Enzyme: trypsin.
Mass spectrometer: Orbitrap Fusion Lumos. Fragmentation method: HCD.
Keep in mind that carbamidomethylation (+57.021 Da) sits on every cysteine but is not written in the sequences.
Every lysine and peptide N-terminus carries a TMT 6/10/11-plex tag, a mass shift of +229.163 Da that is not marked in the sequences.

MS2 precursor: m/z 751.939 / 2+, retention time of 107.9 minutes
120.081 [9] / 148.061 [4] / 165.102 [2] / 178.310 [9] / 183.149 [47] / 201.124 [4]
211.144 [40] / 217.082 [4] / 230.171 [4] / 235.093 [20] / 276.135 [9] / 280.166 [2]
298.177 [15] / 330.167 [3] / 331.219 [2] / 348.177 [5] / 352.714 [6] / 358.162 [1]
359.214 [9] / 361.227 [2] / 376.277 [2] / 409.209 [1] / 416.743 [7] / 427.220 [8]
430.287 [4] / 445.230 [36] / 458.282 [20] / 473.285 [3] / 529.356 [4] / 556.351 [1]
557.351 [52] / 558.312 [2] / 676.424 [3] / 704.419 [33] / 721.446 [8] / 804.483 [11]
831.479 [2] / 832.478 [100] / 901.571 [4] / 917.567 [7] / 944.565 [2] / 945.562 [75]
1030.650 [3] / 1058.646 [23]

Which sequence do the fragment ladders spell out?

Precursor m/z 751.939 at 2+ works out to 1501.863 Da neutral mass.

y ladder as read from the C-terminus, with water plus a proton (19.018) as the base:
y1 148.061: +129.043 = E
y2 235.093: +87.032 = S
y3 348.177: +113.084 = L/I
y4 445.230: +97.053 = P
y5 558.312: +113.082 = L/I
Final y -> MH+: 944.56 = a gap (residues unknown)

The b-ion series, read from the N-terminus, with a start of 1.007 (one proton):
b1 359.214: +358.207 = E with the terminal +229.16
b2 458.282: +99.068 = V
b3 557.351: +99.069 = V
b4 704.419: +147.068 = F
b5 832.478: +128.059 = Q
b6 945.562: +113.084 = L/I
b7 1058.646: +113.084 = L/I

The matched peptide reads EVVFQLLPLSE and has a calculated mass of 1501.859 Da. The steps do not tell L from I, so the letters chosen there are not shown by the ladders.

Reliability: 99%
Ion assignments: {"832.48": "b5", "945.56": "b6", "557.35": "b3", "183.15": "internal LP-CO", "211.14": "internal LP", "445.23": "y4", "704.42": "b4", "1058.65": "b7", "458.28": "b2", "235.09": "y2", "298.18": "internal PLS", "804.48": "a5", "120.08": "immonium F", "276.14": "internal FQ", "359.21": "b1", "427.22": "y4-H2O", "917.57": "a6", "348.18": "y3", "430.29": "a2", "529.36": "a3", "201.12": "internal LS", "148.06": "y1", "217.08": "y2-H2O", "230.17": "whole tag", "1030.65": "a7", "330.17": "y3-H2O", "676.42": "a4", "280.17": "internal PLS-H2O", "331.22": "a1", "558.31": "y5"}